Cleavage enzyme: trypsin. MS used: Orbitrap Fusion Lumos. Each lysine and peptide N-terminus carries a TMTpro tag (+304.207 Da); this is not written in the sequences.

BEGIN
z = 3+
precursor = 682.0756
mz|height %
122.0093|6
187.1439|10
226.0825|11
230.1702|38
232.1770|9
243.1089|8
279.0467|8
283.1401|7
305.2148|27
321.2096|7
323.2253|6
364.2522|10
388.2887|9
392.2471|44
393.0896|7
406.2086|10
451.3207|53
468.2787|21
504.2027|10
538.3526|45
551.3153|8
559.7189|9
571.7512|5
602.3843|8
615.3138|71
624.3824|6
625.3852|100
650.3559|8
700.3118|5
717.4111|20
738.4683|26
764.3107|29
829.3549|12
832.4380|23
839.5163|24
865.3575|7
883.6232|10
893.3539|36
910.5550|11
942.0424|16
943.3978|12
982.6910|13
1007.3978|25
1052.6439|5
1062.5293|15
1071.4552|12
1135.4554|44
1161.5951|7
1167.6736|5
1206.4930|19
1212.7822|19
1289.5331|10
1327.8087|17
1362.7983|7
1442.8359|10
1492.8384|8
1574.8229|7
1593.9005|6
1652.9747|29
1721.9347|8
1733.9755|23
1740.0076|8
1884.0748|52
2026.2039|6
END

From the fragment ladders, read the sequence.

With m/z 682.0756 and charge 3+, the precursor has a neutral mass of 2043.205 Da.

y series, C-terminal end first, starting from the mass of water plus a proton (19.018):
y1 451.3207: +432.3029 = K(+304.21)
y2 883.6232: +432.3025 = K(+304.21)
y3 982.6910: +99.0678 = V
y5 1212.7822: +230.0912 = a gap (could be E + T, or M + V, in either order)
y6 1327.8087: +115.0265 = D
y7 1442.8359: +115.0272 = D
y9 1652.9747: +210.1388 = a gap (could be L/I + P, in either order)
The gap from the last y ion to the whole peptide (MH+) is 391.24, which corresponds to S with the terminal +304.21

b ladder, read from the N-terminal end, beginning with a proton (1.007):
b1 392.2471: +391.2398 = S with the terminal +304.21
b3 602.3843: +210.1372 = a gap (could be L/I + P, in either order)
b4 717.4111: +115.0268 = D
b5 832.4380: +115.0269 = D
b7 1062.5293: +230.0913 = a gap (could be E + T, or M + V, in either order)
b8 1161.5951: +99.0658 = V
b9 1593.9005: +432.3054 = K(+304.21)
MH+ - H2O - last b ion: 432.30 = K(+304.21)

Partial sequence: S[210.1372 Da]DD[230.0913 Da]VKK.

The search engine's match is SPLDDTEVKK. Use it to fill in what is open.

210.1372 = PL (calculated 210.137)
230.0913 = TE (calculated 230.090)
The whole peptide comes to 2043.203 Da, against 2043.205 measured.

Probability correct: 0.99
What each peak is: intact tag (305.2148) | a1 (364.2522) | b1 (392.2471) | y1 (451.3207) | b3 (602.3843) | b4 (717.4111) | b5 (832.4380) | y2 (883.6232) | y3 (982.6910) | b7 (1062.5293) | b8 (1161.5951) | y5 (1212.7822) | y6 (1327.8087) | y7 (1442.8359) | b9 (1593.9005) | y9 (1652.9747)